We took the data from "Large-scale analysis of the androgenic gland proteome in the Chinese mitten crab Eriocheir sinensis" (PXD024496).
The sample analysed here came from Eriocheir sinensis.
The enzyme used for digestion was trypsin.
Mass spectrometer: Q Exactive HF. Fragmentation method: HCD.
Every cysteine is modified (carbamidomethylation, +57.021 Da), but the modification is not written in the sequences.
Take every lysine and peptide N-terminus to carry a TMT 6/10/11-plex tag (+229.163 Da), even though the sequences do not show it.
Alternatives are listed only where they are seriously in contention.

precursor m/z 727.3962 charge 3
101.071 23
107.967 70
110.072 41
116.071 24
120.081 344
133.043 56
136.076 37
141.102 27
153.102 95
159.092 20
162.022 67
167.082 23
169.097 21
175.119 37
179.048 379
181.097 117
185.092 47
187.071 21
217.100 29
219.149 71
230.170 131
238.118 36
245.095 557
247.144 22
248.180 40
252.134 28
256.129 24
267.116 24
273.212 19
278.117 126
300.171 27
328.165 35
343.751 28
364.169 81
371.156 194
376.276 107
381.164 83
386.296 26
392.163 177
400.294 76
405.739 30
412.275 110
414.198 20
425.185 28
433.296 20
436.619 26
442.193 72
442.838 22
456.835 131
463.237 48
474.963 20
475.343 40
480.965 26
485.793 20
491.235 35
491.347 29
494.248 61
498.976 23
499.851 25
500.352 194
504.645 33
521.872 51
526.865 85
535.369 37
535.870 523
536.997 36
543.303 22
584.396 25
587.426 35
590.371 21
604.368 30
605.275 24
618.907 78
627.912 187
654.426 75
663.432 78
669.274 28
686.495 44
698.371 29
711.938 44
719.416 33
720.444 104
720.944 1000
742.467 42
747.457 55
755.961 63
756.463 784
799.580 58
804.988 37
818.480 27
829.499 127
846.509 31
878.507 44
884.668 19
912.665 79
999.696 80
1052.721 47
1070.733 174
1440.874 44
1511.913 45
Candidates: {"KVIISAPSADAPM[Oxidation]FVC": "99%"}
PTMs: oxidation on M13; Formula: C92[13C]8H164N20[15N]2O27S2; Calculated mass: 2179.1787 Da; Precursor error: -5.5 ppm; Share of listed intensity explained: 75%; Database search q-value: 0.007; Termini: one end was not made by the enzyme; Order taken from the database: none
Labelled peaks:
- 120.081: imm F
- 133.043: imm C(cam)
- 141.102: internal-AP-CO
- 167.082: internal-PS-H2O
- 169.097: internal-AP
- 179.048: y1
- 185.092: internal-PS
- 187.071: internal-AD
- 217.100: internal-PM[Oxidation]-CO
- 219.149: internal-FV-CO
- 230.170: intact tag
- 238.118: internal-SAP-H2O
- 245.095: internal-PM[Oxidation]
- 247.144: internal-FV
- 256.129: internal-SAP
- 278.117: y2
- 343.751: b2++
- 371.156: internal-PSAD
- 392.163: internal-PM[Oxidation]F
- 400.294: b3++
- 425.185: y3
- 442.193: internal-PSADA
- 456.835: b4++
- 491.235: internal-PM[Oxidation]FV
- 491.347: b5-H2O++
- 500.352: b5++
- 526.865: b6-H2O++
- 535.870: b6++
- 584.396: b7++
- 587.426: b1
- 605.275: y5-CH4SO
- 618.907: b8-H2O++
- 627.912: b8++
- 654.426: b9-H2O++
- 663.432: b9++
- 669.274: y5
- 686.495: b2
- 711.938: b10-H2O++
- 720.944: b10++
- 747.457: b11-H2O++
- 756.463: b11++
- 799.580: b3
- 804.988: b12++
- 878.507: b13++
- 884.668: a4
- 912.665: b4
- 999.696: b5
- 1052.721: b6-H2O
- 1070.733: b6
- 1440.874: b10
- 1511.913: b11